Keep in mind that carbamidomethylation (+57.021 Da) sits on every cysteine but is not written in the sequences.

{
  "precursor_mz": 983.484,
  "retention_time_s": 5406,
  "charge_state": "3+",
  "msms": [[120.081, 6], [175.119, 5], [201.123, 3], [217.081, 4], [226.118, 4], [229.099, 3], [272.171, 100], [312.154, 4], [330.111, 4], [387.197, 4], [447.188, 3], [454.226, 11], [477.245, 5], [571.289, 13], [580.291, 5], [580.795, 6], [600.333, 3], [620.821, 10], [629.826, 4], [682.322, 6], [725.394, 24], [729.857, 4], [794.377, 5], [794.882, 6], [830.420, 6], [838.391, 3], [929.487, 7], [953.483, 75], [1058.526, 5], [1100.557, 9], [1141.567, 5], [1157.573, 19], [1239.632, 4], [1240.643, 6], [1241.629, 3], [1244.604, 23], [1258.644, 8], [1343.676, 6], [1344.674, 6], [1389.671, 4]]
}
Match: LTEKQTEVETVMSEVSGFPMPQLDPR 0.99
Molecular formula: C127H206N32O44S2
Order taken from the database: L1-Q5, T6-E7, S13-E14, P19-M20, P21-L23
Explained peaks: 272.171: y2; 953.483: y8; 725.394: y6; 1244.604: y11; 1157.573: y10; 571.289: b10-H2O(2+); 454.226: PQLD internal; 620.821: b11-H2O(2+); 1100.557: y9; 1258.644: b11; 929.487: b8; 1344.674: y12 isotope; 580.795: b10(2+) isotope; 830.420: b7; 682.322: PMPQLD internal; 1240.643: b11-H2O; 1343.676: y12; 120.081: immonium F; 794.882: b14-NH3(2+); 580.291: b10(2+); 1058.526: b9; 477.245: y8(2+); 1141.567: b10-H2O; 794.377: b14-H2O(2+); 175.119: y1; 217.081: SE internal; 629.826: b11(2+); 729.857: b13-H2O(2+); 1389.671: b12; 226.118: PQ internal; 387.197: y3; 201.123: TV internal; 447.188: VMSE internal; 229.099: PM internal; 1241.629: b11-NH3; 600.333: b5

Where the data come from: The sample was taken from Homo sapiens. The sample: extract: whole proteome; method: triplex SILAC (light/medium/heavy), basic reversed-phase fractionation, Q Exactive; silac mix: light lenalidomide 1 uM, medium lenalidomide 10 uM, heavy DMSO; fraction: 13. enzyme=trypsin. Fragmentation = HCD.